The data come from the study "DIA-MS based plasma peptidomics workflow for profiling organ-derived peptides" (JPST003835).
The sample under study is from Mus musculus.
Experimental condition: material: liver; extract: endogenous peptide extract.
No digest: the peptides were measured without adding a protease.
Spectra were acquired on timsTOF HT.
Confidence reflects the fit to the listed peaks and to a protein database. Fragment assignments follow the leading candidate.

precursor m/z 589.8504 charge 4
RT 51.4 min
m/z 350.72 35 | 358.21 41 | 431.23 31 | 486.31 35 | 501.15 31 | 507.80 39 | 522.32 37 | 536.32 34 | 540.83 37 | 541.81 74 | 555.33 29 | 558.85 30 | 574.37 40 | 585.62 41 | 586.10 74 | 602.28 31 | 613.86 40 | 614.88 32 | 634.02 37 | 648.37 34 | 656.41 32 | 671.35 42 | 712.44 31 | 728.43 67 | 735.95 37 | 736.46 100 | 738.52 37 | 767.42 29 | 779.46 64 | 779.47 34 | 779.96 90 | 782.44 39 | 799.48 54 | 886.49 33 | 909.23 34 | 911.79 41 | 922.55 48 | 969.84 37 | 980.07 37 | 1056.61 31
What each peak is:
735.95 → y13^2
779.47 → y14^2 +S
358.21 → b4
486.31 → b5 +K
728.43 → b7 +EL
799.48 → b8 +A
886.49 → b9 +S
541.81 → b11^2 +PV
1056.61 → b20^2
782.44 → b8-NH3
671.35 → b13-NH3^2
431.23 → internal-SPVF
First choice: SAKAKELASPVFEEVKKLVGIL (fairly confident)
Theoretical neutral mass: 2355.3777 Da
Intensity explained: 30%
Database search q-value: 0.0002
Species: Mus musculus
Neutral mass: 2355.372 Da
Residues the ladder does not order: S1-A4, E6-L7, P10-V11, F12-G20